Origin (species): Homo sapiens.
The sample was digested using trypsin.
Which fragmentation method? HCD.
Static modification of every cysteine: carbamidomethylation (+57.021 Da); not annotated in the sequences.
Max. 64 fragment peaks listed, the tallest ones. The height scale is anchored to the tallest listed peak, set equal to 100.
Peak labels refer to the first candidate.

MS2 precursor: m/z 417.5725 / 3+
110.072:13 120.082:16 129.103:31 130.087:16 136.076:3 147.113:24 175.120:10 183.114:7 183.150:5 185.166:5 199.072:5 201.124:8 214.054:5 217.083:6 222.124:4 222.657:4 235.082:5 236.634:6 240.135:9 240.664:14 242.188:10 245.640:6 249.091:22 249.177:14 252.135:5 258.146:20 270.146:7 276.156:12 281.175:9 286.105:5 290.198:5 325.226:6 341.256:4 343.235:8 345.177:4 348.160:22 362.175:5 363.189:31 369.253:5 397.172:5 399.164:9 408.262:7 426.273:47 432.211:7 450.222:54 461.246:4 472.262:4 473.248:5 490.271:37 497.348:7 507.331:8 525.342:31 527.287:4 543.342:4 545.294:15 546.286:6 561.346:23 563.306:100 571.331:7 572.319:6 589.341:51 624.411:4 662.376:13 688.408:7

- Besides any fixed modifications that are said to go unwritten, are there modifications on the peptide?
  Yes, the peptide has oxidation on M4.

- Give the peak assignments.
  563.31: y5, 450.22: y4, 589.34: b5, 426.27: b4-64, 490.27: b4, 525.34: b5-64, 363.19: y3, 129.10: y1-18, 147.11: y1, 561.35: a5, 249.09: internal TM[+15.9949], 348.16: internal TM[+15.9949]V, 258.15: y2-18, 130.09: y1-17, 545.29: y5-18, 662.38: y6, 276.16: y2, 242.19: b2, 343.24: b3, 201.12: internal LS, 432.21: y4-18, 571.33: b5-18, 688.41: b6, 183.11: internal LS-18, 217.08: internal SE, 236.63: b4-18^2, 245.64: b4^2, 325.23: b3-18, 572.32: b5-17, 473.25: b4-17, 362.18: internal LTM[+15.9949], 199.07: internal SE-18, 624.41: b6-64, 345.18: y3-18, 461.25: internal LTM[+15.9949]V, 472.26: b4-18

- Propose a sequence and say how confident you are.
  * KLTM[+15.9949]VVLSSEK (0.99)